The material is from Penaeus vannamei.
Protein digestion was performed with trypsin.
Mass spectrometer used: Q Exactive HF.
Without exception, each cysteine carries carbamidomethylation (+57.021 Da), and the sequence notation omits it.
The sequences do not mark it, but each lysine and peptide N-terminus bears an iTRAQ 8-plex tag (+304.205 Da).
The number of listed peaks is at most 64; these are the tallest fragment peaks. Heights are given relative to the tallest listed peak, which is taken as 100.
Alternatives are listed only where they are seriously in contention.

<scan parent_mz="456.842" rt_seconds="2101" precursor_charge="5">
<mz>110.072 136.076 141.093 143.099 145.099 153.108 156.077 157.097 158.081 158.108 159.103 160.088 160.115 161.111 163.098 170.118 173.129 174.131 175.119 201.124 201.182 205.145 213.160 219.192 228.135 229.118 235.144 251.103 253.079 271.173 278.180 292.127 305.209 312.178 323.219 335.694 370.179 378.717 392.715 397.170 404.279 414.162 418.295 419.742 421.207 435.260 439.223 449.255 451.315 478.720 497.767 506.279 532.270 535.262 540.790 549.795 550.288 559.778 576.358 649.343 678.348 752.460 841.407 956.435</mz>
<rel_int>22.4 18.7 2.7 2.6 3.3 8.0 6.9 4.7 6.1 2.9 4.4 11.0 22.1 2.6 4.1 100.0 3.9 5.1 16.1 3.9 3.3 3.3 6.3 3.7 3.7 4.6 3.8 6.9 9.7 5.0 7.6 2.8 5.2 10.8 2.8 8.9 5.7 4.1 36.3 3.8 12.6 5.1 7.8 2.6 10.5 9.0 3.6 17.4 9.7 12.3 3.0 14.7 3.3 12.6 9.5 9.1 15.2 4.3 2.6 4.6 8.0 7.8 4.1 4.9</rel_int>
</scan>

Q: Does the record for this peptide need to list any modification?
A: No, none.

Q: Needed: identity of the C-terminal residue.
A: Residue: arginine (R).

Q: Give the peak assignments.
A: {"175.119": "y1 +R", "312.178": "y2 +H", "550.288": "y4 +TH", "678.348": "y5 +Q", "841.407": "y6 +Y", "421.207": "y6^2", "956.435": "y7 +D", "478.720": "y7^2", "535.262": "y8^2 +I", "404.279": "b1 +V", "271.173": "b2^2 +H", "335.694": "b3^2 +E", "392.715": "b4^2 +N", "449.255": "b5^2 +L", "506.279": "b6^2 +N", "549.795": "b7^2 +S", "532.270": "y4-18", "497.767": "b6-17^2", "540.790": "b7-18^2", "173.129": "internal SI-28", "201.124": "internal SI", "228.135": "internal NL", "229.118": "internal ID", "292.127": "internal YQ", "110.072": "Imm-H", "136.076": "Imm-Y"}

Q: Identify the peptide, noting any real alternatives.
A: VHENLNSIIDYQTHHR
Confidence in the match: secure
Could also be: n/a

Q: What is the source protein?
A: Transmembrane emp24 domain-containing protein 7 (C7M84_007700, A0A3R7QBM8), residues 140 to 155.

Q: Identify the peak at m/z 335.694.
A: Assignment for m/z 335.694: b3^2, i.e. the first 3 residues (VHE), charge 2+.

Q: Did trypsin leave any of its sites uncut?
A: No missed sites.

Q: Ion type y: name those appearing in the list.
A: y1, y2, y4, y5, y6, y7 and y8.